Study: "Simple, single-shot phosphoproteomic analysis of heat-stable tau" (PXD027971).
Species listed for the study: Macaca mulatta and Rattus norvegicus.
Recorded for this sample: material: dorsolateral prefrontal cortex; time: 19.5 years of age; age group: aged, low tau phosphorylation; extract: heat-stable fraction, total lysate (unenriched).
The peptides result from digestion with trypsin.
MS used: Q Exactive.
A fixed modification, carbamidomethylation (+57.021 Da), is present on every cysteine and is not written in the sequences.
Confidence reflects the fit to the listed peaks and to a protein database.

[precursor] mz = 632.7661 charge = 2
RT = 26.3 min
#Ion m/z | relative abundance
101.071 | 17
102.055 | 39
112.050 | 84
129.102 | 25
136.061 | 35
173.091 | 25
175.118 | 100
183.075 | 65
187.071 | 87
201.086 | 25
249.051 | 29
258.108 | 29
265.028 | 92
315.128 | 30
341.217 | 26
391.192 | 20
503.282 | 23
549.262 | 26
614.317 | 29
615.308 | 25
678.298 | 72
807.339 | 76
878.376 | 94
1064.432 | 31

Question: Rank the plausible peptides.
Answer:
* EAGEAEESATDR: high

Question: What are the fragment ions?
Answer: 175.118 -> y1 | 878.376 -> y8 | 187.071 -> internal GE | 807.339 -> y7 | 678.298 -> y6 | 183.075 -> b2-H2O | 102.055 -> a1 | 1064.432 -> y10 | 258.108 -> b3 | 549.262 -> y5 | 201.086 -> b2 | 173.091 -> a2 | 391.192 -> y3

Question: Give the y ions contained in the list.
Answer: y1, y3, y5, y6, y7, y8 and y10.

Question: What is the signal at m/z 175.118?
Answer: The m/z 175.118 peak is y1, meaning the last residue (R), charge 1+.

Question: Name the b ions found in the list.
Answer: b2 and b3.

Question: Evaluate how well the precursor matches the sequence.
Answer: The calculated value is m/z 632.7680, and the resulting error is -3.0 ppm.